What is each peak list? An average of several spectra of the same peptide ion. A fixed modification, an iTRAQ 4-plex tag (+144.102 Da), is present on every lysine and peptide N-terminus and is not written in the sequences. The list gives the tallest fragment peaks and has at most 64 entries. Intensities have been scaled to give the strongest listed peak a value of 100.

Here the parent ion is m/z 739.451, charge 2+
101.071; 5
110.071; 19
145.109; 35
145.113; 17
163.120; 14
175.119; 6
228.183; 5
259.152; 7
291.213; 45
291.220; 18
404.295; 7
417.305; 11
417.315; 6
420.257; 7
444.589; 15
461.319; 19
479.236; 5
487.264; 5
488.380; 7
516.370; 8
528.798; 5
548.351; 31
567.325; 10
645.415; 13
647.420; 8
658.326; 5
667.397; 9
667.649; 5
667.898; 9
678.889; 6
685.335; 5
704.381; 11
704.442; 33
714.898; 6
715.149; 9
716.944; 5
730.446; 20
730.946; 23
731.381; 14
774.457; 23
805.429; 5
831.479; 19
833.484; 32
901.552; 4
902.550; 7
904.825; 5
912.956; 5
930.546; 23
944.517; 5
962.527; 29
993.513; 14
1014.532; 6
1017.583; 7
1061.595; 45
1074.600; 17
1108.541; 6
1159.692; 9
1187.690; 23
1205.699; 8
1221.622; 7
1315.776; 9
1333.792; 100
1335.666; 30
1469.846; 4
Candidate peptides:
* KVEEGVSGLK, 99%
Mods: only the fixed ones; Molecular formula: C57[13C]9H116N15[15N]3O19; Monoisotopic mass: 1476.8877 Da; Order not shown by the fragments: none
Fragment assignments: 1061.60 y9; 291.21 y1; 145.11 tag ion; 704.44 y6; 833.48 y7; 548.35 y4; 962.53 y8; 1187.69 b9; 930.55 b6; 774.46 b4; 730.95 precursor-H2O++ iso1; 730.45 precursor-H2O++; 831.48 b5; 461.32 y3; 1074.60 b8; 645.42 b3; 417.31 b1; 1159.69 a9; 647.42 y5; 516.37 b2; 1017.58 b7; 488.38 a2; 404.30 y2; 902.55 a6; 944.52 y8-H2O; 528.80 b8-H2O++

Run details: The sample originates from Plasmodium falciparum. Ion dissociation was performed by HCD.